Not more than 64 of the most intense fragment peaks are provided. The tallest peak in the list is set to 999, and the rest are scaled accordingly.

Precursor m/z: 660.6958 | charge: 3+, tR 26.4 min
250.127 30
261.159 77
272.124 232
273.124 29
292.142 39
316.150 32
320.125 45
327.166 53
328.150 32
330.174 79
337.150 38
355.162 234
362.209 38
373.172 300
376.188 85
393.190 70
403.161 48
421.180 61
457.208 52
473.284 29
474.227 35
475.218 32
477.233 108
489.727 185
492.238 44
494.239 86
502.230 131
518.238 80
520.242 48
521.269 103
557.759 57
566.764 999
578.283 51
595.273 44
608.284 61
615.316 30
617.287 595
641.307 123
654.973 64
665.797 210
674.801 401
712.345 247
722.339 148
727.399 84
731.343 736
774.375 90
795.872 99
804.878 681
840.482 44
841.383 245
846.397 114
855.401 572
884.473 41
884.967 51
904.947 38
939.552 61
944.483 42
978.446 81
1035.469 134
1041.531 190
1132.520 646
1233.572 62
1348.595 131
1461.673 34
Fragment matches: 1041.531 y10, 521.269 y10^2, 774.375 y7, 727.399 b7, 330.174 y6^2, 939.552 b9, 884.967 y17^2 isotope, 840.482 b8, 944.483 y9, 884.473 y17^2, 473.284 y4
Call: LVGEAEKLVPGIDADNLAR (0.90)
Mods: none | Calculated monoisotopic mass: 1979.0688 Da | Precursor mass error: -1.6 ppm | Explained intensity: 8% | Cleavages seen: 8 of 18 | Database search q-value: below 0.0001 | Protein's organism: Myxococcus xanthus | Precursor neutral mass: 1979.066 Da | Stretches of unproven order: L1-V2, G3-K7, G11-I12, A14-D15, N16-R19
Likely interfering peptide: GDVTFLDTPGHEAFTSMR, charge 3, m/z 660.98; its peaks: 272.124 b3, 373.172 b4, 393.190 y3, 494.239 y4, 520.242 b5, 641.307 y5, 712.345 y6, 841.383 y7, 978.446 y8, 1035.469 y9, 1132.520 y10, 1233.572 y11, 1348.595 y12, 1461.673 y13

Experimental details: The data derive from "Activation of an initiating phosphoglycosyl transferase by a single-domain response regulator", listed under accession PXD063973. Sample species: Myxococcus xanthus DK 1622. Sample conditions: strain: DK1622 background; material: cells. enzyme=trypsin. The measurements used Orbitrap Exploris 480 as the mass spectrometer and HCD for fragmentation.